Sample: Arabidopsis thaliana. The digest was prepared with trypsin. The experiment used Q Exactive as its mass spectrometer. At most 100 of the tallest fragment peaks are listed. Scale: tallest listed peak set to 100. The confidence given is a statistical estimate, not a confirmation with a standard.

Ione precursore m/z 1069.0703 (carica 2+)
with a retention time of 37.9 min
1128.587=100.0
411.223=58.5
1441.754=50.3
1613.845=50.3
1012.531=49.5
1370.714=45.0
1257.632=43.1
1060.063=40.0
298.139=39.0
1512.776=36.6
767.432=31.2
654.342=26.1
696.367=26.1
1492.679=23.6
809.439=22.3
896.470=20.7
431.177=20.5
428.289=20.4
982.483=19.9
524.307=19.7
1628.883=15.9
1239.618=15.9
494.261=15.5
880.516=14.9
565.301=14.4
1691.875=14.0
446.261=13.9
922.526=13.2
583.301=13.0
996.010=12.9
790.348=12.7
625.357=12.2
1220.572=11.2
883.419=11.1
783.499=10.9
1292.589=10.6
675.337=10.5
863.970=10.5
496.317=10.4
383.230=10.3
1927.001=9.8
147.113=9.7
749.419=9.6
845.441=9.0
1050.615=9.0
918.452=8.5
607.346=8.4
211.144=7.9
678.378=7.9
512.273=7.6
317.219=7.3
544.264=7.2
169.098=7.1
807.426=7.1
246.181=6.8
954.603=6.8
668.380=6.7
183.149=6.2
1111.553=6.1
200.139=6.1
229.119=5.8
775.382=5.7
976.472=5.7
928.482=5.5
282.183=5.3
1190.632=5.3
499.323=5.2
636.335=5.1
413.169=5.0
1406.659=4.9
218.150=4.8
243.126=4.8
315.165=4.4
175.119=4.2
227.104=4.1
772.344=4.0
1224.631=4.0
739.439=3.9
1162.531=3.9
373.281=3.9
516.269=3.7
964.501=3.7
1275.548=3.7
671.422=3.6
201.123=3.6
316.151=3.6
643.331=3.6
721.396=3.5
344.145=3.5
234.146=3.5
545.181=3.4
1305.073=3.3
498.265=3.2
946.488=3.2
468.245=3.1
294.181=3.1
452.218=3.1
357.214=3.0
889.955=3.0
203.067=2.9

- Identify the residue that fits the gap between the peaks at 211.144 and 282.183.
  The spacing of 71.039 matches alanine (A), whose residue mass is 71.037.

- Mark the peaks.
  y1 +K (147.113), y2 +V (246.181), y3 +A (317.219), y4 +E (446.261), y6 +ND (675.337), y7 +D (790.348), y8 +K (918.452), y10 +PI (1128.587), y11 +E (1257.632), y12 +L (1370.714), y13 +A (1441.754), y14 +A (1512.776), y15 +T (1613.845), y15²⁺ (807.426), y16²⁺ +L (863.970), y17²⁺ +E (928.482), y18 +A (1927.001), y19²⁺ +P (1012.531), b2 +IP (211.144), b3 +A (282.183), b4 +E (411.223), b5 +L (524.307), b6 +T (625.357), b8 +AA (767.432), b9 +L (880.516), b16 (1691.875), b18²⁺ +EA (946.488), b19²⁺ +V (996.010), y5-NH3 (544.264), y7-H2O (772.344), y10-NH3 (1111.553), y11-H2O (1239.618), b6-H2O (607.346), b7-H2O (678.378), b8-H2O (749.419), a2 (183.149), a4 (383.230), a8 (739.439), precursor-H2O²⁺ (1060.063), int PA (169.098), int EP (227.104), int PAE (298.139), int IKD (357.214), int PAELT (512.273)

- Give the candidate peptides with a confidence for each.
  IPAELTAALEPIKDNDEAVK - 0.99

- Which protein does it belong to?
  Methylenetetrahydrofolate reductase (NADH) 1 (MTHFR1, Q9SE60), residues 241 to 260 (not unique: other genes encoding it, 1).

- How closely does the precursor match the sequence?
  From the calculated m/z, 1069.0730, an error of -2.5 ppm follows.

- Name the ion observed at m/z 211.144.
  The peak at m/z 211.144 belongs to b2, i.e. the first 2 residues (IP), charge 1+.